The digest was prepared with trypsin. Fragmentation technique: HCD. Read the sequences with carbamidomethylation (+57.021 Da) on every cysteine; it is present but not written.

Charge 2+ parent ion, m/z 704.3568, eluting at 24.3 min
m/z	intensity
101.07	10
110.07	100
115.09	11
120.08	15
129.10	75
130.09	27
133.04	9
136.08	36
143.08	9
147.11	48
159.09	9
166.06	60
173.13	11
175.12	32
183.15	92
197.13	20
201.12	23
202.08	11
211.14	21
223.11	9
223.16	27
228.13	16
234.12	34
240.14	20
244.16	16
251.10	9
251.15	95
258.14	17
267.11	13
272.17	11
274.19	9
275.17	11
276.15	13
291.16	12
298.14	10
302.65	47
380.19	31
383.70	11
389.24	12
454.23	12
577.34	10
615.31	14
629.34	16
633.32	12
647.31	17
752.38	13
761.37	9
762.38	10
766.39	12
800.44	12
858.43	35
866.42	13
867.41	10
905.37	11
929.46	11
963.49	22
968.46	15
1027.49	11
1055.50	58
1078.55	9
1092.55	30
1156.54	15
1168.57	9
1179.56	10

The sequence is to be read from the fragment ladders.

The neutral mass is 1406.699 Da for the 2+ precursor at m/z 704.3568.

y ladder (C-terminus first), start = water + proton (19.018):
y1 147.11: +128.09 = K
y3 291.16: +144.05 = a gap that fits G + S (order open)
y4 454.23: +163.07 = Y
y? 752.38: +298.15 = a gap that this step does not resolve
y? 867.41: +115.03 = D
y? 968.46: +101.05 = T
y? 1055.50: +87.04 = S
y? 1168.57: +113.07 = L/I
Subtracting the last y ion from MH+: 239.14 = a gap that this step does not resolve

From a start of one proton (1.007), the b ions read from the N-terminal end:
b2 143.08: +142.07 = perhaps A + A
b3 240.14: +97.06 = P

Partial sequence: [gap 142.07]PLSTD[gap 298.15]Y[gap 144.05]K. L is written for L/I.

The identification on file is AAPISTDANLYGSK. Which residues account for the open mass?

- AA: calculated 142.074, observed 142.07
- ANL: calculated 298.164, observed 298.15
- GS: calculated 144.053, observed 144.05
Whole peptide: calculated 1406.704 Da, measured 1406.699.

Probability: 99%
Matched peaks: y1-H2O (129.10); y10 (1055.50); y1 (147.11); immonium Y (136.08); y1-NH3 (130.09); b3 (240.14); y9 (968.46); b12-H2O (1156.54); y7 (752.38); y3 (291.16); y4 (454.23); y12^2+ (633.32); a2 (115.09); y8 (867.41); y11 (1168.57); b2 (143.08)